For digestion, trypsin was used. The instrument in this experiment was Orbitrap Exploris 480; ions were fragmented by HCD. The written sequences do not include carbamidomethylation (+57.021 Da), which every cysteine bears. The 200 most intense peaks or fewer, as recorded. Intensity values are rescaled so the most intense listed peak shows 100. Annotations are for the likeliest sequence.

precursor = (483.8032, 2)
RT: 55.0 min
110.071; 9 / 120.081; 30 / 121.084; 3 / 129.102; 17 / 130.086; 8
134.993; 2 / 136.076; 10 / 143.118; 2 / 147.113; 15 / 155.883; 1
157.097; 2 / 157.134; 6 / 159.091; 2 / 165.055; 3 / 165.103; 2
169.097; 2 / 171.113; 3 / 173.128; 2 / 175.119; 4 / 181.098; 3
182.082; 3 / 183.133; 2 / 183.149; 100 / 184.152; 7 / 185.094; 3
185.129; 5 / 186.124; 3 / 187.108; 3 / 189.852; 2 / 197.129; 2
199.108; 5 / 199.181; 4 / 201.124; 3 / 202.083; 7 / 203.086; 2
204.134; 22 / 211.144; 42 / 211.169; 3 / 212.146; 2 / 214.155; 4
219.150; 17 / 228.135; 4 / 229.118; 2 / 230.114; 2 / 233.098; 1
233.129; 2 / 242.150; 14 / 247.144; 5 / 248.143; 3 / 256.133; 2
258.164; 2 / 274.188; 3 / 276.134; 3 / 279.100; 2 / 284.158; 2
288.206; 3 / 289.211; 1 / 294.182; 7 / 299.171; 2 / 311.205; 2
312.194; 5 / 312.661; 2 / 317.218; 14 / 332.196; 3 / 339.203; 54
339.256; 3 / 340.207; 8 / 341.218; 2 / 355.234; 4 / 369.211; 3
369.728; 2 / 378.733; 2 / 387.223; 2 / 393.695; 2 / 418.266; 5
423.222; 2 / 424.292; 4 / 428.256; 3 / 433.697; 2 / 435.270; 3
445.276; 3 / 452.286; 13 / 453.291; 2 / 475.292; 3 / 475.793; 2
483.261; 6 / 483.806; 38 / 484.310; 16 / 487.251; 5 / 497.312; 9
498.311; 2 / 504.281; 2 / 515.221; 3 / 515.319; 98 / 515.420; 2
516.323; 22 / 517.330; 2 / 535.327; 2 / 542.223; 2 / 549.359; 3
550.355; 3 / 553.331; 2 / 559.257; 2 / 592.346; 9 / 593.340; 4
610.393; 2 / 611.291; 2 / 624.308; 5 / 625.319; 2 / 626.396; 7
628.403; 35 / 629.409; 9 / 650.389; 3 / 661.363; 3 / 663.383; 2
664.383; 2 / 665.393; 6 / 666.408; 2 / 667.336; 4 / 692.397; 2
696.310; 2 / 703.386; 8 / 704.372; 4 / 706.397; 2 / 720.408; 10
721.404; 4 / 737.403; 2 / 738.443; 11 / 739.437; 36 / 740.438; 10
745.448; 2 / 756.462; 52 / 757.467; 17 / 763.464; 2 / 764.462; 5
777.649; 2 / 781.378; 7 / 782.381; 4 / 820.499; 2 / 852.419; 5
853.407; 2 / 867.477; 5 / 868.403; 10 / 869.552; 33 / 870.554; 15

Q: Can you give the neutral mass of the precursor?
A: That works out to 965.592 Da: (m/z − 1.00728) × 2.

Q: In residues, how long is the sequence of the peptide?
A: 9 residues long.

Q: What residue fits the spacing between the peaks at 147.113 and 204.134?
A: The gap amounts to 57.021; the matching residue is glycine (G) at residue mass 57.021.

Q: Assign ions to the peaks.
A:
m/z 147.113: y1
m/z 204.134: y2
m/z 317.218: y3
m/z 418.266: y4
m/z 515.319: y5
m/z 258.164: y5++
m/z 628.403: y6
m/z 756.462: y7
m/z 378.733: y7++
m/z 869.552: y8
m/z 211.144: b2
m/z 339.203: b3
m/z 452.286: b4
m/z 650.389: b6
m/z 763.464: b7
m/z 820.499: b8
m/z 129.102: y1-H2O
m/z 130.086: y1-NH3
m/z 186.124: y2-H2O
m/z 187.108: y2-NH3
m/z 201.124: y4-NH3++
m/z 497.312: y5-H2O
m/z 610.393: y6-H2O
m/z 739.437: y7-NH3
m/z 369.728: y7-H2O++
m/z 183.149: a2
m/z 311.205: a3
m/z 424.292: a4
m/z 475.292: parent-NH3++
m/z 483.806: parent++
m/z 143.118: internal LG-CO
m/z 171.113: internal LG
m/z 181.098: internal PT-H2O
m/z 199.108: internal PT
m/z 214.155: internal LQ-CO
m/z 242.150: internal LQ
m/z 294.182: internal IPT-H2O
m/z 312.194: internal IPT
m/z 355.234: internal LQI
m/z 369.211: internal PTLG
m/z 184.152: a2 M+1
m/z 212.146: b2 M+1
m/z 340.207: b3 M+1
m/z 453.291: b4 M+1
m/z 475.793: parent-NH3++ M+1
m/z 484.310: parent++ M+1
m/z 498.311: y5-H2O M+1
m/z 516.323: y5 M+1
m/z 517.330: y5 M+2
m/z 629.409: y6 M+1
m/z 740.438: y7-NH3 M+1
m/z 757.467: y7 M+1
m/z 870.554: y8 M+1

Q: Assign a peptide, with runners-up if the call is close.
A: PLQIPTLGK
Confidence: 0.99